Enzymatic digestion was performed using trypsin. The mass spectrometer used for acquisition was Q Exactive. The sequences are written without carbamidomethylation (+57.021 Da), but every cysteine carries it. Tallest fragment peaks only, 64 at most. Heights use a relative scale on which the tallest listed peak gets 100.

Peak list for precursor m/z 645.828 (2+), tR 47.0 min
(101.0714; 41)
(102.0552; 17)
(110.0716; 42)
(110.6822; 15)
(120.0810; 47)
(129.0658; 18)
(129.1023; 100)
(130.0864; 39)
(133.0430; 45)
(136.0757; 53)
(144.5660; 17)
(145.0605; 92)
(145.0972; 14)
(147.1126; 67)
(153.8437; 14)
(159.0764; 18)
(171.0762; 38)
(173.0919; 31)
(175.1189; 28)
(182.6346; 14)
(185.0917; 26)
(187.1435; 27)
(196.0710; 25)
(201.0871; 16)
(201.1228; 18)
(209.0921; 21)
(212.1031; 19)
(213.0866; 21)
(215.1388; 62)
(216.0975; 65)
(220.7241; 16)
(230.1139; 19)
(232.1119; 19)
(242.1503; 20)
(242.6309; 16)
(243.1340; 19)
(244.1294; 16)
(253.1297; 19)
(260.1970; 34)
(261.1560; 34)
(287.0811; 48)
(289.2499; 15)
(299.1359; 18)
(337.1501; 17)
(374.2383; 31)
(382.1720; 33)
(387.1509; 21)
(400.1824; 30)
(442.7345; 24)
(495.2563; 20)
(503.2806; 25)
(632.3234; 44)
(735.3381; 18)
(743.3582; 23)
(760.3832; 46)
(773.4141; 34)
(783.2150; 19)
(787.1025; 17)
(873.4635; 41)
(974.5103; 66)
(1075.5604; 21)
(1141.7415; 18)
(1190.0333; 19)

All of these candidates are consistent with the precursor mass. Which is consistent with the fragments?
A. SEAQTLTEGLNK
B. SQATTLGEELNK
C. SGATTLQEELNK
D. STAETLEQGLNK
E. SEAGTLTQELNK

The answer is C.

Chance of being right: 99%
Ion assignments: 147.1126 y1, 261.1560 y2, 374.2383 y3, 503.2806 y4, 632.3234 y5, 760.3832 y6, 873.4635 y7, 974.5103 y8, 1075.5604 y9, 145.0605 b2, 216.0975 b3, 129.1023 y1-H2O, 130.0864 y1-NH3, 244.1294 y2-NH3, 743.3582 y6-NH3, 299.1359 b4-H2O, 400.1824 b5-H2O, 212.1031 GAT-H2O internal, 230.1139 GAT internal, 387.1509 QEE internal, 101.0714 imm Q, 102.0552 imm E